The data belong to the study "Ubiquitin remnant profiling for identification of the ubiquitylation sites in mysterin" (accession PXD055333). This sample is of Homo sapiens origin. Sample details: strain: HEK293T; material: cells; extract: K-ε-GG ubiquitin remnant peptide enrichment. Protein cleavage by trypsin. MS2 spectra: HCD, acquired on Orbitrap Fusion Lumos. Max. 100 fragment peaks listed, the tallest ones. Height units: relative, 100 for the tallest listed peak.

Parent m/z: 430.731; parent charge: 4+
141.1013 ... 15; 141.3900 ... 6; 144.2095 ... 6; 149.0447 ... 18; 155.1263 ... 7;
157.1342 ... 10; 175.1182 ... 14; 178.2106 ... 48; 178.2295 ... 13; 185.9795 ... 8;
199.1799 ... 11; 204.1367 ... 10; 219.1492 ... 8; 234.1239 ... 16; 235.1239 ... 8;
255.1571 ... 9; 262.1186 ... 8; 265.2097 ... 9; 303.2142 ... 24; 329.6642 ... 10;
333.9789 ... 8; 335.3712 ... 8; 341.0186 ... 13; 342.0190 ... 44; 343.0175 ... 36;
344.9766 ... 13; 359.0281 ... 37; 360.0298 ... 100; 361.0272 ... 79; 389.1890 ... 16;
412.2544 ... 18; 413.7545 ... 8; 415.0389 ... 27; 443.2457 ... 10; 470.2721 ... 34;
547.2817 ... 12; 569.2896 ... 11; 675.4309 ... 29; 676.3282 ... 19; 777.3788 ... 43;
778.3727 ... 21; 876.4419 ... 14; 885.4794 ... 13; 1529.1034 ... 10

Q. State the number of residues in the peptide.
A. The peptide is 14 residues long.

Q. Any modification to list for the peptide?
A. Yes, list a diglycine remnant of ubiquitin on K1.

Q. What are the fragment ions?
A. 175.1182 = y1 | 303.2142 = y2 | 547.2817 = y4 | 676.3282 = y5 | 777.3788 = y6 | 389.1890 = y6 2+ | 876.4419 = y7 | 569.2896 = y9 2+ | 470.2721 = b4 | 329.6642 = y5-H2O 2+

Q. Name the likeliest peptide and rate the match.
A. K[+114.0429]GVAINFVTEEDKR
Posterior probability: 0.99
Also possible: none

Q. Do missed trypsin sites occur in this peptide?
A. The count is 1, after K13.

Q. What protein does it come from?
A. Eukaryotic initiation factor 4A-II (EIF4A2, Q14240), residues 370 to 383.

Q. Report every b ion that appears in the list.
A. b4.

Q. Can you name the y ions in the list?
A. y1, y2, y4, y5, y6, y7 and y9.